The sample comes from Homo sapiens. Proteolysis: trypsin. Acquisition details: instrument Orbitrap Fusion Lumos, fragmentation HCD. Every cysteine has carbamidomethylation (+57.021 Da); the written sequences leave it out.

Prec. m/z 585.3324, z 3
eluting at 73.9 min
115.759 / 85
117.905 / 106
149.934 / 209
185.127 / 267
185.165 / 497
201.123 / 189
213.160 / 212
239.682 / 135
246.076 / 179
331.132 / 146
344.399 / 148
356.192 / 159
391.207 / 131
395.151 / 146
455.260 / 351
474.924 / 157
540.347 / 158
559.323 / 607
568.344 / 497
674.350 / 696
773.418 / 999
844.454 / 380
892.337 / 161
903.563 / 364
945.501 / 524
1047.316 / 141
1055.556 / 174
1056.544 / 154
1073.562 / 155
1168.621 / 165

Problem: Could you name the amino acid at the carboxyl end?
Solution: Arginine, R.

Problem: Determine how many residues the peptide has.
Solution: Peptide length = 15 residues.

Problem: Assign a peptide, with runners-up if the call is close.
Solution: LVQNIIQTAVDQFVR[+10.0083]
Confidence: 99%

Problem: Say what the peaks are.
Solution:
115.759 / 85 [?]
117.905 / 106 [?]
149.934 / 209 [?]
185.127 / 267 [y1]
185.165 / 497 [a2]
201.123 / 189 [?]
213.160 / 212 [b2]
239.682 / 135 [?]
246.076 / 179 [?]
331.132 / 146 [?]
344.399 / 148 [?]
356.192 / 159 [int. QNI]
391.207 / 131 [?]
395.151 / 146 [?]
455.260 / 351 [b4]
474.924 / 157 [?]
540.347 / 158 [a5]
559.323 / 607 [y4]
568.344 / 497 [b5]
674.350 / 696 [y5]
773.418 / 999 [y6]
844.454 / 380 [y7]
892.337 / 161 [?]
903.563 / 364 [?]
945.501 / 524 [y8]
1047.316 / 141 [?]
1055.556 / 174 [y9-H2O]
1056.544 / 154 [y9-NH3]
1073.562 / 155 [y9]
1168.621 / 165 [?]

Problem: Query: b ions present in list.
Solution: b2, b4 and b5.